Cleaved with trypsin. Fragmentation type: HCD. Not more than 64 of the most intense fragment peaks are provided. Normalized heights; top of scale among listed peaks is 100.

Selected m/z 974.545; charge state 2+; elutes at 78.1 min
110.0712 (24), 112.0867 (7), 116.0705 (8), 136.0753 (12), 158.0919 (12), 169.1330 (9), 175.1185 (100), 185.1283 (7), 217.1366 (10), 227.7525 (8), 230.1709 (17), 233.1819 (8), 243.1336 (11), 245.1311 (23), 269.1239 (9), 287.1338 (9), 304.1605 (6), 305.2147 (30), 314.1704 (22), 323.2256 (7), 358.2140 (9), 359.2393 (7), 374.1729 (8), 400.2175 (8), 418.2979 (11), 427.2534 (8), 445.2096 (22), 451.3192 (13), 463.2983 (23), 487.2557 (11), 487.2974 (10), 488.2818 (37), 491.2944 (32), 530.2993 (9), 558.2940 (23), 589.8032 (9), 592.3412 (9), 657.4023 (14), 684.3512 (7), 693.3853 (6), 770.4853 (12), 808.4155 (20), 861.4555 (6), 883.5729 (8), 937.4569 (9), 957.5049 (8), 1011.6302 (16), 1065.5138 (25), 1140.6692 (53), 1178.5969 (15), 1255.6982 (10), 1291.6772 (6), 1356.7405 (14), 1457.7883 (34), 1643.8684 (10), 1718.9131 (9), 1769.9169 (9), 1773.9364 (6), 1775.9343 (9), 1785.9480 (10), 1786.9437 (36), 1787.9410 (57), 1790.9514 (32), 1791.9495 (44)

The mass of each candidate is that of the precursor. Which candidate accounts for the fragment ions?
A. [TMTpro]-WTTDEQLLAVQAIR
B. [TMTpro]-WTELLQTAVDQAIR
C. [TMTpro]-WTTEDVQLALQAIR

The answer is A.

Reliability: very strong
Matched peaks: {"y1 +R": 175.12, "y3 +AI": 359.24, "y4 +Q": 487.30, "y6 +AV": 657.40, "y7 +L": 770.49, "y8 +L": 883.57, "y9 +Q": 1011.63, "y10 +E": 1140.67, "y11 +D": 1255.70, "y12 +T": 1356.74, "y13 +T": 1457.79, "b1 +[TMTpro]-W": 491.29, "b2 +T": 592.34, "b3 +T": 693.39, "b4 +D": 808.42, "b5 +E": 937.46, "b6 +Q": 1065.51, "b7 +L": 1178.60, "b8 +L": 1291.68, "y1-NH3": 158.09, "b12-NH3": 1643.87, "a1": 463.30, "int. LA": 185.13, "immonium R-NH3": 112.09, "cleaved tag": 305.21}